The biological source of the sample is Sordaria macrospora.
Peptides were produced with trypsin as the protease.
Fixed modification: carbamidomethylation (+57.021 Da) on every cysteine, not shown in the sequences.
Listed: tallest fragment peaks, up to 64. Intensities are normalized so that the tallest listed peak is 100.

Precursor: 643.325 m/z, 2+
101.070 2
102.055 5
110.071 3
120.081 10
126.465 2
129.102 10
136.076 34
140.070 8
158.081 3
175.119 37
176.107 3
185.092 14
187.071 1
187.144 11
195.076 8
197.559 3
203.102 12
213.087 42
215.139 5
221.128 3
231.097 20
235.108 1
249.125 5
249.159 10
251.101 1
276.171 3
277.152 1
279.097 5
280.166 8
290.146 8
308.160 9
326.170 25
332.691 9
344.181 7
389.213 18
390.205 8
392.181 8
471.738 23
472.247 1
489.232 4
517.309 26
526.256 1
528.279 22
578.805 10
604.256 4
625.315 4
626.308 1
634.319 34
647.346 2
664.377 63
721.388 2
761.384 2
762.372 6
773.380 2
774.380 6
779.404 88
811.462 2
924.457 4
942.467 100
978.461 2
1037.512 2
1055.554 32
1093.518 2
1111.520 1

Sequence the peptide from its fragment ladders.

Since the precursor at m/z 643.325 has charge 2+, its neutral mass is 1284.635 Da.

y series from the C-terminal end, starting value H2O + H+ (19.018):
y1 175.119: +156.101 = R
y2 290.146: +115.027 = D
y3 389.213: +99.067 = V
y4 517.309: +128.096 = K
y5 664.377: +147.068 = F
y6 779.404: +115.027 = D
y7 942.467: +163.063 = Y
y8 1055.554: +113.087 = L/I
Mass difference, last y ion to MH+: 230.09 = possibly E + T

We read the b series from the N-terminus, starting from a proton (1.007):
b2 231.097: +230.090 = possibly E + T, or M + V
b3 344.181: +113.084 = L/I
b(n) 1111.520: +767.339 = a gap (residues unknown)
From: last b ion; to: whole peptide (MH+ - H2O); difference: 156.11 = R

Sequence with mass gaps: [gap 230.090]LYDFKVDR. Any L could be I.

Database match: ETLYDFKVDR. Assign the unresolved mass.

The gap of 230.090 is ET, calculated 230.090.
Its calculated mass is 1284.635 Da, and the precursor gives 1284.635.

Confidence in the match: confident, 99%
Assigned peaks:
942.467: y(7)
779.404: y(6)
664.377: y(5)
213.087: b(2)-H2O
175.119: y(1)
136.076: immonium Y
634.319: parent-H2O 2+
1055.554: y(8)
517.309: y(4)
326.170: b(3)-H2O
471.738: y(7) 2+
528.279: y(8) 2+
231.097: b(2)
389.213: y(3)
203.102: a(2)
187.144: internal-TL-CO
249.159: internal-LY-CO
120.081: immonium F
578.805: y(9) 2+
332.691: y(5) 2+
290.146: y(2)
392.181: internal-LYD
390.205: y(6) 2+
344.181: b(3)
762.372: y(6)-NH3
215.139: internal-TL
279.097: internal-YD
102.055: a(1)
489.232: b(4)-H2O
604.256: b(5)-H2O
924.457: y(7)-H2O
276.171: internal-FK
647.346: y(5)-NH3
1093.518: b(9)-H2O
1111.520: b(9)
277.152: internal-LY
251.101: internal-YD-CO